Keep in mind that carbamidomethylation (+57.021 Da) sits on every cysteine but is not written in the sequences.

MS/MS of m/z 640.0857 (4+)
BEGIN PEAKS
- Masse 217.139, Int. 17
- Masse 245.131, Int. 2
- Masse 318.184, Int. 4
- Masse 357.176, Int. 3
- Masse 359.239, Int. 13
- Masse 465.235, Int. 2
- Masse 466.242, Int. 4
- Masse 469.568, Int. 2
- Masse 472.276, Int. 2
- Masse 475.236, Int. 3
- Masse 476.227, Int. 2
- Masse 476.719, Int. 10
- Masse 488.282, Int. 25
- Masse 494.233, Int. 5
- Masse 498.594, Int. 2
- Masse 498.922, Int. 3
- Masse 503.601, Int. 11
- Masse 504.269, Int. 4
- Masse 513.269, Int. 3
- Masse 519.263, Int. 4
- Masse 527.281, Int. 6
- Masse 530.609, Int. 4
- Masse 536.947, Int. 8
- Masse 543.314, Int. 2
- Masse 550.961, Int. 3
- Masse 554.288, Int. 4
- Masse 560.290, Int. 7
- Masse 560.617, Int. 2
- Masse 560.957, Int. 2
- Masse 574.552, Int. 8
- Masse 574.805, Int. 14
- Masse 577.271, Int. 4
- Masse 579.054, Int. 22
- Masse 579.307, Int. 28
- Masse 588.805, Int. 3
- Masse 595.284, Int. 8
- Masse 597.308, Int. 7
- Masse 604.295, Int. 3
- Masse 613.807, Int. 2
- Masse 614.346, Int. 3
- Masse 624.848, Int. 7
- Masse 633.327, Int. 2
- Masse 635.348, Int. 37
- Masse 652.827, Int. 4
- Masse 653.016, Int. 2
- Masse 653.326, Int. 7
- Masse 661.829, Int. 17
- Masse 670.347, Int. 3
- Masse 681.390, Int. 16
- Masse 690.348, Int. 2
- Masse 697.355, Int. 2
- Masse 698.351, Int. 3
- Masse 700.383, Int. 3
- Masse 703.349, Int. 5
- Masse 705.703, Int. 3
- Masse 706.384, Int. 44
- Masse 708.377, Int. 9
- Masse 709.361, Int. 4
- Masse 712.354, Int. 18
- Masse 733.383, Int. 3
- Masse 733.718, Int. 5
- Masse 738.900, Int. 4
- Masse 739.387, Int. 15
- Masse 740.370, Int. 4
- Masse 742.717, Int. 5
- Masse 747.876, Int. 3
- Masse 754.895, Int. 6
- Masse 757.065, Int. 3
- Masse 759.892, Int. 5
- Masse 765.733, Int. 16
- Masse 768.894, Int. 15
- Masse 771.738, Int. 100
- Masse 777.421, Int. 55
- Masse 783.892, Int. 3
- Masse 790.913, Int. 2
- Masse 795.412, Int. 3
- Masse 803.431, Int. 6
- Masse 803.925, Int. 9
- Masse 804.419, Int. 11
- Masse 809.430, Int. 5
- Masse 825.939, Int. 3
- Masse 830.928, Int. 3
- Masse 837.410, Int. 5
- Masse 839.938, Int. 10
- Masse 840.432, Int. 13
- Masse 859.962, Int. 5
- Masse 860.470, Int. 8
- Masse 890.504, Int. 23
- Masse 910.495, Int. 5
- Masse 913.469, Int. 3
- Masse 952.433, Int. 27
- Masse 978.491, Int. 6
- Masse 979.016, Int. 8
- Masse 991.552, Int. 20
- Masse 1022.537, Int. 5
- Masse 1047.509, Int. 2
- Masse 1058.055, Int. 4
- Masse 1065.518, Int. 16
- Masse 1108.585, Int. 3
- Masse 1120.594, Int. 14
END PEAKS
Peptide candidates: {"MIPTASHTLEDIKETLAAFEAIR": "confident, 99%"}
Modified residues: none | Elemental formula: C113H185N29O36S | Cleavages seen: 20 of 22 | Precursor neutral mass: 2556.314 Da | Order not shown by the fragments: A21-R23
Assigned peaks:
245.131  b2+
357.176  int(PTAS)
359.239  y3+
472.276  int(IKET)
488.282  y4+
494.233  int(PTASH)
579.054  y21++++
579.307  y21++++ 13C
595.284  int(PTASHT)
624.848  y11++
635.348  y5+
653.016  y17+++
681.390  y12++
705.703  y19+++
706.384  y6+
738.900  y13++
739.387  y20+++
771.738  y21+++
777.421  y7+
783.892  b14++
803.431  y14++
809.430  y22+++
859.962  y15++
860.470  y15++ 13C
890.504  y8+
910.495  y16++
979.016  y17++
991.552  y9+
1022.537  y18++
1058.055  y19++
1108.585  y20++
1120.594  y10+

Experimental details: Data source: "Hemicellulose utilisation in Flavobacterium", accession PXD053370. Organism(s): Flavobacterium sp. F52. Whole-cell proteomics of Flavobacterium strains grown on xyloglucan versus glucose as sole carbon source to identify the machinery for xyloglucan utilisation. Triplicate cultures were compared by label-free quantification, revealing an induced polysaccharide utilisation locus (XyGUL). Recorded for this sample: strain: DSM2064 (UW101); material: whole cells; medium: minimal A medium with xyloglucan. Digestion: trypsin. The data come from Orbitrap Fusion.